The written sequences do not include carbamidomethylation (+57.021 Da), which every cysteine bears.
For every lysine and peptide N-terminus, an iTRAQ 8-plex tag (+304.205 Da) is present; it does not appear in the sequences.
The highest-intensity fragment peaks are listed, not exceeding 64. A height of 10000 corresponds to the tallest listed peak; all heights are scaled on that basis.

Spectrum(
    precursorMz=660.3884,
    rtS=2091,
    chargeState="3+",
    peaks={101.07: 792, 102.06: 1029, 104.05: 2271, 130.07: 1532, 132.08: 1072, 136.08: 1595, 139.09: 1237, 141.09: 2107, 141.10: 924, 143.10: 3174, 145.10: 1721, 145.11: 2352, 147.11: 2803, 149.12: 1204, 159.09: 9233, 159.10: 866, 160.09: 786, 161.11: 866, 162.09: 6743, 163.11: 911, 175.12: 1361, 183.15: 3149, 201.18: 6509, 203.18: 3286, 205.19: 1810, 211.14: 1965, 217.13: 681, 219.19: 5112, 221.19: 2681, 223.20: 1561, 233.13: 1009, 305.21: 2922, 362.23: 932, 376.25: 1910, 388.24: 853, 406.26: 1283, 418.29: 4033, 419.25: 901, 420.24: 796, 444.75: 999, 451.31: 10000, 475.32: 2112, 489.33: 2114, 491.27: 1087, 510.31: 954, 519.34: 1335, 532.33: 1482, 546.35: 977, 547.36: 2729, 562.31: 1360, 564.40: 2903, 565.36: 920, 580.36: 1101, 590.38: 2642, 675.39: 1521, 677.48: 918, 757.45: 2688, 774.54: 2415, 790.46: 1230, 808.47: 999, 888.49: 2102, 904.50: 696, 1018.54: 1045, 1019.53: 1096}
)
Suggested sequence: LGPGQMIAVDLEK (confidence 90%)
Formula: C74[13C]14H151N21[15N]2O25S | Share of listed intensity explained: 23% | Bond coverage: 7 of 12 | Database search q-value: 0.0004 | Protein's organism: Microcystis aeruginosa | Observed mass: 1978.143 Da
Peak annotations:
ion	m/z
imm Q	101.07
imm E	102.06
imm M	104.05
tag ion	305.21
b1+	418.29
y1+	451.31
b2+	475.32
y2+	580.36
b5+	757.45
y4-H2O+	790.46
y4+	808.47
b6+	888.49
Looks chimeric with: TLAAENNWPLLK, charge 3, m/z 660.06; its peaks: b2+ 519.34, y2+ 564.40, b3+ 590.38, y3+ 677.48, y4+ 774.54, b6+ 904.50, b7+ 1018.54

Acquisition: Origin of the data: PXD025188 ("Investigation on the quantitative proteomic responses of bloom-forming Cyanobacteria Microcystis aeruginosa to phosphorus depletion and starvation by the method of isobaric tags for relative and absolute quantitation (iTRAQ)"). Source species: Microcystis aeruginosa. The sample: strain: FACHB-905; material: cells; medium: BG-11 with varied phosphorus; time: 7 days; mixed conditions: phosphorus 5.4 mg/L (2 replicates), 0.054 mg/L (3 replicates), 0 mg/L (3 replicates); fraction: SCX fraction 5. Enzymatic digestion was performed using trypsin. Precursors were fragmented using HCD; instrument: Q Exactive HF.